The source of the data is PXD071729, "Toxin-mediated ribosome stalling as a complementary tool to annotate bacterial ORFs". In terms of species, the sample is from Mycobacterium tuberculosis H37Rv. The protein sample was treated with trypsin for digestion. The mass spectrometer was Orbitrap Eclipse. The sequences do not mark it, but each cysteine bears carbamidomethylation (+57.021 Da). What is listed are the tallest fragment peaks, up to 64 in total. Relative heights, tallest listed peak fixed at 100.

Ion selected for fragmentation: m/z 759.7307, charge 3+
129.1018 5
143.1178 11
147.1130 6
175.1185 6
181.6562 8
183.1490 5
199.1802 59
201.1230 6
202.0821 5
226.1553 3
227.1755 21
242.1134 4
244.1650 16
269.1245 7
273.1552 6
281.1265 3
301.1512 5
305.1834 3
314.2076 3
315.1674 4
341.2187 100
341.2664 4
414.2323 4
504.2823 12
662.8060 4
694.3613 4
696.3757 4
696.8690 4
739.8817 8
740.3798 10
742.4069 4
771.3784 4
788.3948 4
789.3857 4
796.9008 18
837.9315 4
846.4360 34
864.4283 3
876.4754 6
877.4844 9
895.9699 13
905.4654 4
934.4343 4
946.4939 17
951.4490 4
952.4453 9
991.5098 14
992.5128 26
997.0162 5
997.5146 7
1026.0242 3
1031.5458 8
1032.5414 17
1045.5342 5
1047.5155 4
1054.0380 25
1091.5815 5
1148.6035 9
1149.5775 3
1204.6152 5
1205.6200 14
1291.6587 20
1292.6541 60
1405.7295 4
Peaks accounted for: 143.1178 (a2) | 175.1185 (y1) | 301.1512 (internal VNS) | 315.1674 (internal VGGT) | 414.2323 (internal TVVN) | 739.8817 (y13 2+) | 740.3798 (y13 2+ M+1) | 788.3948 (y14-NH3 2+) | 796.9008 (y14 2+) | 846.4360 (y15 2+) | 895.9699 (y16 2+) | 946.4939 (y17 2+) | 997.0162 (y18 2+) | 997.5146 (y18 2+ M+1) | 1045.5342 (y20-NH3 2+) | 1054.0380 (y20 2+)
Ranked matches:
1) AVGGTTVVNSGTCFRPSLAVQR | fairly high
PTMs: only the fixed ones
Precursor error: +0.3 ppm
Backbone bonds with an ion: 8 of 21
Protein match: Uncharacterized GMC-type oxidoreductase Rv0492c (Rv0492c, P9WMV7)
Residues: 220-241
Neutral mass: 2276.170 Da
Likely also present: ILSGGVDSTALYPPK, charge 2, m/z 759.41; its peaks: 147.1130 (y1) | 227.1755 (b2) | 244.1650 (y2) | 314.2076 (b3) | 341.2187 (y3) | 504.2823 (y4) | 991.5098 (y9) | 1204.6152 (y12) | 1291.6587 (y13)